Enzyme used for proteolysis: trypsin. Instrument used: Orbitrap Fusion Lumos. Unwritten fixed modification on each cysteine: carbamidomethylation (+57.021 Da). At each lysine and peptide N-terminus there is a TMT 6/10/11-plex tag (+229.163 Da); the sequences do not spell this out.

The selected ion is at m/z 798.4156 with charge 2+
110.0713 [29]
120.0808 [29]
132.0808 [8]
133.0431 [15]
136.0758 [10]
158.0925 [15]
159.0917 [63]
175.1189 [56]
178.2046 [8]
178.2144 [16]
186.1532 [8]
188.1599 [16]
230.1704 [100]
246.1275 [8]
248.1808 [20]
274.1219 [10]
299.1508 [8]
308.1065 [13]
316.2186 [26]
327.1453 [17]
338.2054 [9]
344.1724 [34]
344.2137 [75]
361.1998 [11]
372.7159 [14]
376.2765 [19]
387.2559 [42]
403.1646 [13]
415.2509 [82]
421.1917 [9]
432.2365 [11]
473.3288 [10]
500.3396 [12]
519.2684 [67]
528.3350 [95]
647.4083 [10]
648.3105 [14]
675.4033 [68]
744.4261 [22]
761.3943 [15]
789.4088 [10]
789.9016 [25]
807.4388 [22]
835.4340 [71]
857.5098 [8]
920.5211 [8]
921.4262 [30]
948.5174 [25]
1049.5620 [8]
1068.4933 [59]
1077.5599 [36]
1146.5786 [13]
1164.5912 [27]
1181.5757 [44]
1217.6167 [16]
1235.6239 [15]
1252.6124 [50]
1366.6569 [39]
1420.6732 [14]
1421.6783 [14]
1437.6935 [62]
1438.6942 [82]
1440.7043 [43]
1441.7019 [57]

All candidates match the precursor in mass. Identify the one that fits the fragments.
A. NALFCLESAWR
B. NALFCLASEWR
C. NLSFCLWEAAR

NALFCLESAWR, option A.

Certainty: near certain
Labelled peaks: whole tag 230.1704, b3 528.3350, b2 415.2509, b1 344.2137, b5 835.4340, b4 675.4033, y4 519.2684, imm. W 159.0917, y8 1068.4933, y1 175.1189, y10 1252.6124, y9 1181.5757, a2 387.2559, b7 1077.5599, y2-NH3 344.1724, y7 921.4262, imm. F 120.0808, b8 1164.5912, a1 316.2186, precursor-NH3++ 789.9016, b6 948.5174, a5 807.4388, b9-H2O 1217.6167, y6 761.3943, imm. C(cam) 133.0431, y1-NH3 158.0925, b9 1235.6239, y5 648.3105, b8-H2O 1146.5786, internal FC 308.1065, internal CLE 403.1646, a3 500.3396, y2 361.1998, y3 432.2365, internal CL 274.1219, a4 647.4083, precursor-H2O++ 789.4088, internal LFC 421.1917, a7 1049.5620, internal CL-CO 246.1275, a6 920.5211